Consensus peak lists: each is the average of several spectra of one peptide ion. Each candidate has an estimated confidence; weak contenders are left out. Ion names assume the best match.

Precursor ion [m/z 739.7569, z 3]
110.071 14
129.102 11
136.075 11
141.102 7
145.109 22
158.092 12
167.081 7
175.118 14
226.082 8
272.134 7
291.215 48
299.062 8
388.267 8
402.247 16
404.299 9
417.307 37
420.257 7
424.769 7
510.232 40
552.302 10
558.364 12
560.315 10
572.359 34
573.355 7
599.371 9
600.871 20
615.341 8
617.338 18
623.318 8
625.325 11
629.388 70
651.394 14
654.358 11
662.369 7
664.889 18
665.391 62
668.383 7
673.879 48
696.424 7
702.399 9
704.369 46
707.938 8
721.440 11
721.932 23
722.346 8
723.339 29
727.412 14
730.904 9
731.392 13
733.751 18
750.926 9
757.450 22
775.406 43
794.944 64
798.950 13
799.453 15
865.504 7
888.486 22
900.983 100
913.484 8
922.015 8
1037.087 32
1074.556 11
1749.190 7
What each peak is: y1+ +R at 175.118; y5+ at 560.315; y6+ +G at 617.338; y7+ +S at 704.369; y8+ +A at 775.406; y9+ +L at 888.486; y11+ +GE at 1074.556; y12++ +K(+144.10) at 673.879; y14++ +LE at 794.944; y16++ +PD at 900.983; b1+ +(+144.10)-K(+144.10) at 417.307; b3+ +PD at 629.388; b6++ +LEK(+144.10) at 572.359; b7++ +G at 600.871; b8++ +E at 665.391; b9++ +L at 721.932; b10++ +A at 757.450; b14++ at 922.015; y1-NH3+ at 158.092; precursor-H2O+++ at 733.751; int EK(+144.10) at 402.247; int PDLEK(+144.10) at 727.412; tag ion at 145.109
Top candidate: (+144.10)-K(+144.10)PDLEK(+144.10)GELASGANVTR
ID confidence: almost certain
Other candidates: n/a
Elemental formula: C87[13C]9H165N26[15N]3O30
Calculated monoisotopic mass: 2216.2490 Da
Explained intensity: 60%
Cleavages seen: 12 of 16
Order not shown by the fragments: P2-D3, L4-E5, A13-N14, V15-T16

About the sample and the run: organism=Plasmodium falciparum. Fragmentation: HCD.